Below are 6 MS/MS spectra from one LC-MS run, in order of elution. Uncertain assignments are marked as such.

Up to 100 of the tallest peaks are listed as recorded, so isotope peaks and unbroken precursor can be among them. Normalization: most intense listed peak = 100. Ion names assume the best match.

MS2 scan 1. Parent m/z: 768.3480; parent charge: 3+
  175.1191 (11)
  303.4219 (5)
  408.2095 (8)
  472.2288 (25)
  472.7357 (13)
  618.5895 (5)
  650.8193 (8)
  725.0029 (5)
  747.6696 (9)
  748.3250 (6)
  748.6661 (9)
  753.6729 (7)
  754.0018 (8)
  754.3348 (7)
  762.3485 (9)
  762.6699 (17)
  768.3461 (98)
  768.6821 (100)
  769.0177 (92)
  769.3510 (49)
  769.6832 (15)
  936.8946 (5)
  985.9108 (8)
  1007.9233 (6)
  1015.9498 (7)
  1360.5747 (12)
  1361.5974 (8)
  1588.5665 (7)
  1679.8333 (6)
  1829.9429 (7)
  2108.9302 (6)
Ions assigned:
mz,ion
175.1191,y1 +R
408.2095,y6++
472.2288,y8++ +GA
936.8946,y16++
1015.9498,y18++ +GT
1360.5747,b13
762.3485,precursor-H2O+++
762.6699,precursor-NH3+++
768.3461,precursor+++
768.6821,precursor+++ isotope
769.0177,precursor+++ 2nd isotope
769.3510,precursor+++ 3rd isotope
Rank 1: SGKGTAMAYDQIDGAPEERER + a sodium ion in place of a proton (+21.982 Da) (site open), toss-up

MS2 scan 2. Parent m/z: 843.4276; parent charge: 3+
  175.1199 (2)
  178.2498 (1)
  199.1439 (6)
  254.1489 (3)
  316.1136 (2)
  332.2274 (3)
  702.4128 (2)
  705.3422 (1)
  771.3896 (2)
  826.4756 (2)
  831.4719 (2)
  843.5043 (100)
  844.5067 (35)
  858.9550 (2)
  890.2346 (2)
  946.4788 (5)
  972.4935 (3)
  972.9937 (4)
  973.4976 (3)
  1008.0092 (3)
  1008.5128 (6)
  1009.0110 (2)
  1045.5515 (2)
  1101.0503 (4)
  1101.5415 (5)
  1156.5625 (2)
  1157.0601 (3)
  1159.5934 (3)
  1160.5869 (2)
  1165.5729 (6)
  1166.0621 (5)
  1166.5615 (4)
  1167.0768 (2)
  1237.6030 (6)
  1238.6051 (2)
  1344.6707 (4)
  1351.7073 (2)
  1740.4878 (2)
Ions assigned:
mz,ion
332.2274,y3 +GKK
705.3422,y6 +EEN[Deamidated]
946.4788,y8 +QI
1237.6030,y11 +GAY
972.4935,y18++
1008.0092,y19++ +A
1101.0503,y21++ +GE
1165.5729,y22++ +E
199.1439,b2 +VV
1156.5625,y22-H2O++
316.1136,internal EGE
972.9937,y18++ isotope
973.4976,y18++ 2nd isotope
1008.5128,y19++ isotope
1009.0110,y19++ 2nd isotope
1157.0601,y22-H2O++ isotope
1238.6051,y11 isotope
Rank 1: VVEGEAGGITQHIGAYQIEEN[Deamidated]GKK, very likely
PTMs: deamidation on N21; Calculated monoisotopic mass: 2527.2554 Da; Matched intensity: 24%; Cleavages seen: 8 of 23; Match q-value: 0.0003

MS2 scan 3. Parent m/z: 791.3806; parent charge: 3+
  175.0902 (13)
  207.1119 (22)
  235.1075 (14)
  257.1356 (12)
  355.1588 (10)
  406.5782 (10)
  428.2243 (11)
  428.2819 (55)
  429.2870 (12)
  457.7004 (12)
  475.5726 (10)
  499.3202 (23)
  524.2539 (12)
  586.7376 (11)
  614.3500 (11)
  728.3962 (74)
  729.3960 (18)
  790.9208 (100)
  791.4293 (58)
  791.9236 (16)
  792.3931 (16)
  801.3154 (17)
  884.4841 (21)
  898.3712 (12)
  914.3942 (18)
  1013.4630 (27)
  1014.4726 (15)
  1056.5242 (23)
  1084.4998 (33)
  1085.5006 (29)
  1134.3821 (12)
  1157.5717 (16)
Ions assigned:
mz,ion
428.2819,y4
499.3202,y5 +A
614.3500,y6 +D
728.3962,y7 +N
884.4841,y9 +GV
1056.5242,y11 +GD
1157.5717,y12 +T
235.1075,b2 +AY
801.3154,b7
914.3942,b8 +I
457.7004,b8++
1013.4630,b9 +V
1084.4998,b10 +A
207.1119,a2
355.1588,internal DAPA
429.2870,y4 isotope
729.3960,y7 isotope
1014.4726,b9 isotope
1085.5006,b10 isotope
Rank 1: AYQEN[Deamidated]GHIVAMTGDGVNDAPAIK, very likely or AYQ[Deamidated]ENGHIVAMTGDGVNDAPAIK, long shot
PTMs: deamidation on N5; Calculated monoisotopic mass: 2371.1114 Da; Matched intensity: 60%; Cleavages seen: 12 of 22

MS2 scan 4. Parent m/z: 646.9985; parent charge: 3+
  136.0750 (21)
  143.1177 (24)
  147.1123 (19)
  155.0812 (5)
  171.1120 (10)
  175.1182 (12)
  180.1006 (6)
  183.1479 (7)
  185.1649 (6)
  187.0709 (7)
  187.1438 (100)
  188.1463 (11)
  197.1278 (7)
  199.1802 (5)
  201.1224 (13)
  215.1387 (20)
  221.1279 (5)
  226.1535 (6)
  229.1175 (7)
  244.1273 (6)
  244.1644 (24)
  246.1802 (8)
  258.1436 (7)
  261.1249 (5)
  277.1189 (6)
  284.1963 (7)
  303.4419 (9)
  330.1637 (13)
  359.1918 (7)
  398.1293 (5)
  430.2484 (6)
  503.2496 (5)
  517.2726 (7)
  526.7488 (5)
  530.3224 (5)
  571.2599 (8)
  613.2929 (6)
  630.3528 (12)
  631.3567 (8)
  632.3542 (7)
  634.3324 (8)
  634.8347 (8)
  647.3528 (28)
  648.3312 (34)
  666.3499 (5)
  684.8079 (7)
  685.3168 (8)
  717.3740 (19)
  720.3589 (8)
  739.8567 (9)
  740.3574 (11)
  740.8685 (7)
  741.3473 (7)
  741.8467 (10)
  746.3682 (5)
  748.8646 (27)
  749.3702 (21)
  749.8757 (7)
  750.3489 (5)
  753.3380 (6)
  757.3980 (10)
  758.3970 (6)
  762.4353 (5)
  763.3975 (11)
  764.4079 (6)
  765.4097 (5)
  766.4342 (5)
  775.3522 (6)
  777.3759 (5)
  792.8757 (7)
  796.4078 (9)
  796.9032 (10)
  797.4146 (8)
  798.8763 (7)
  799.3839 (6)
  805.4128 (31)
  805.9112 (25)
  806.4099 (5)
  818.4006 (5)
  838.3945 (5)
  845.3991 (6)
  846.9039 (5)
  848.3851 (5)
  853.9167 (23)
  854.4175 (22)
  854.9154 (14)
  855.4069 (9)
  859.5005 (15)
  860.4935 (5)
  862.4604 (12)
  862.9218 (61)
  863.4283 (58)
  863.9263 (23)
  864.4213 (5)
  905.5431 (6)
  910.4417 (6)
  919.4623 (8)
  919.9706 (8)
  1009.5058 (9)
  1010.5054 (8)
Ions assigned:
mz,ion
147.1123,y1 +K
244.1644,y2 +P
762.4353,y6
859.5005,y7 +P
430.2484,y7++
634.3324,y10++ +KE[Cation:K]L
720.3589,y12++ +GD
748.8646,y13++ +G
805.4128,y14++ +I
862.9218,y15++ +D
919.4623,y16++ +L
215.1387,b2 +TL
330.1637,b3 +D
226.1535,y2-H2O
739.8567,y13-H2O++
740.3574,y13-NH3++
796.4078,y14-H2O++
796.9032,y14-NH3++
853.9167,y15-H2O++
197.1278,b2-H2O
187.1438,a2
143.1177,internal IG-CO
171.1120,internal IG
201.1224,internal LD-CO
229.1175,internal LD
244.1273,internal DK
503.2496,internal PYLE
136.0750,Y immonium
188.1463,a2 isotope
634.8347,y10++ isotope
749.3702,y13++ isotope
749.8757,y13++ 2nd isotope
805.9112,y14++ isotope
806.4099,y14++ 2nd isotope
854.4175,y15-H2O++ isotope
854.9154,y15-H2O++ 2nd isotope
863.4283,y15++ isotope
863.9263,y15++ 2nd isotope
864.4213,y15++ 3rd isotope
919.9706,y16++ isotope
Rank 1: TLDIGGDKELPYLELPK plus a potassium ion in place of a proton (+37.956 Da), site not determined, very likely

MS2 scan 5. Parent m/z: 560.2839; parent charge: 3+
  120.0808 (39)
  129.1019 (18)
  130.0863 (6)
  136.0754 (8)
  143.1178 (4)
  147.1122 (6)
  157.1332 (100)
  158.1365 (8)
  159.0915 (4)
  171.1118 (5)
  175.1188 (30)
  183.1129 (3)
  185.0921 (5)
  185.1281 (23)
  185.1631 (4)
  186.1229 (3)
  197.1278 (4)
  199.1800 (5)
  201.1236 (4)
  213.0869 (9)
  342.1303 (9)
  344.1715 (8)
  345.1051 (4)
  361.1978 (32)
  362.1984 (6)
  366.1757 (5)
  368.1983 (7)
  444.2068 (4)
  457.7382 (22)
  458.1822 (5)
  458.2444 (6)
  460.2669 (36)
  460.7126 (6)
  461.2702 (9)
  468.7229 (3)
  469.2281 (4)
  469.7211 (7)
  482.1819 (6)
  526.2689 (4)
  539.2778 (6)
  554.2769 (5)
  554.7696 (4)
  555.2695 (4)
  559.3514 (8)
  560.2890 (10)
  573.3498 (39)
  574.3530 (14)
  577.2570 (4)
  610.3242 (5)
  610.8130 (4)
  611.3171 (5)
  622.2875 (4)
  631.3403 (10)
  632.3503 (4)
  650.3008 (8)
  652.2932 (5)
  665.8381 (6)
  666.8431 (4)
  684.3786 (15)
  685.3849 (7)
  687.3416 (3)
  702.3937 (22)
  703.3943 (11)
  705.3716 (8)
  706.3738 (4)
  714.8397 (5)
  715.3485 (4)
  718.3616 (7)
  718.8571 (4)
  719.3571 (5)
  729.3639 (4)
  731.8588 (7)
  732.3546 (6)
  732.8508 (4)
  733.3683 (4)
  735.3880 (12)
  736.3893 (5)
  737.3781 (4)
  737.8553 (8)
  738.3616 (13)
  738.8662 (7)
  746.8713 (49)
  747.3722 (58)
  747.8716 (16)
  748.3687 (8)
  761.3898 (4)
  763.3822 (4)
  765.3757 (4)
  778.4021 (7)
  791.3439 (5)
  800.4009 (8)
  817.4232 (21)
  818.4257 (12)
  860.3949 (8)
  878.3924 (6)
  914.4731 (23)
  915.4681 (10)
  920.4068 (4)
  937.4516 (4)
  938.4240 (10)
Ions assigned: nothing assigned
Rank 1: no reliable match

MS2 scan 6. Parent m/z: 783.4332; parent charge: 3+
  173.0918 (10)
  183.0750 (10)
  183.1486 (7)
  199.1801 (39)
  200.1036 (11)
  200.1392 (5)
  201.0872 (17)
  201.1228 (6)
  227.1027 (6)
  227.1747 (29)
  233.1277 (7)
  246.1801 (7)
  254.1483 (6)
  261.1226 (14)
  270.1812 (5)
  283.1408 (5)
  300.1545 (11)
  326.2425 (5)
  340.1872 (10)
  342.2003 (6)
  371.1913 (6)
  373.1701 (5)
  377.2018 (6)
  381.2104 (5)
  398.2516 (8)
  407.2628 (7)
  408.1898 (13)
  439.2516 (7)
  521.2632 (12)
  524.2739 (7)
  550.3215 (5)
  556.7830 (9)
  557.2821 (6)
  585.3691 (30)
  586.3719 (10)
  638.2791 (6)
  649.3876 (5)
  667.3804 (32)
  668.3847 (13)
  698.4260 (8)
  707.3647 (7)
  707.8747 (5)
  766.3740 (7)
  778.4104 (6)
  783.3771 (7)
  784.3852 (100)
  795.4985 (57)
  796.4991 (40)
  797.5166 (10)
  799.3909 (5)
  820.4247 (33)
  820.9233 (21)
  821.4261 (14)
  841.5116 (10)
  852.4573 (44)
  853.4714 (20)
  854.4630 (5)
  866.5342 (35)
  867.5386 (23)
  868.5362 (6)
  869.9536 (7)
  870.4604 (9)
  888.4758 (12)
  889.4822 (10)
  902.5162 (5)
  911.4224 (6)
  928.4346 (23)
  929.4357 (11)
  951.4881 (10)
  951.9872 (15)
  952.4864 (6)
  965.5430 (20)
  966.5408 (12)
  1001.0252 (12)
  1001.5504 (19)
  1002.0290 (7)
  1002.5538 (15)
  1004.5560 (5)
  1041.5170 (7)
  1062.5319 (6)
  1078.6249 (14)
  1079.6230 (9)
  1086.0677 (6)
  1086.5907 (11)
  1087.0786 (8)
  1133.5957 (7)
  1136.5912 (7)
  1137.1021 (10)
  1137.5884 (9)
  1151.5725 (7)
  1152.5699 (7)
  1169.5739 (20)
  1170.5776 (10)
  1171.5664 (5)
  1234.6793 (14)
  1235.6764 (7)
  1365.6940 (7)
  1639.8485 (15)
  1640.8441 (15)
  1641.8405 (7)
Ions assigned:
mz,ion
407.2628,y3 +FIK
667.3804,y5 +PY
852.4573,y7 +GQ
965.5430,y8 +L
1078.6249,y9 +L
173.0918,b2 +TA
799.3909,b8
928.4346,b9 +E
1041.5170,b10 +L
1169.5739,b12 +AG
778.4104,y6-NH3
1151.5725,b12-H2O
270.1812,internal GVL
283.1408,internal GQP
326.2425,internal VLL
342.2003,internal VEL
371.1913,internal ELAG
408.1898,internal PYF
668.3847,y5 isotope
929.4357,b9 isotope
966.5408,y8 isotope
1079.6230,y9 isotope
1152.5699,b12-H2O isotope
1170.5776,b12 isotope
Rank 1: TALQNGDVELAGVLLGQPYFIK via the M+2 peak, near certain
PTMs: none; Calculated monoisotopic mass: 2345.2631 Da; Matched intensity: 23%; Cleavages seen: 10 of 21; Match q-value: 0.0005

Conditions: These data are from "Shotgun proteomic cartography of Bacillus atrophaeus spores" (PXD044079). The sample was obtained from Bacillus atrophaeus ATCC 9372. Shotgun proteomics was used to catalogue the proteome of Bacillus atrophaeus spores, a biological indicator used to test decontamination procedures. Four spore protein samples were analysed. Recorded for this sample: strain: ATCC 9372; material: spores; extract: SDS-PAGE single band, trypsin digest. The protein sample was treated with trypsin for digestion. The instrument used was Q Exactive HF.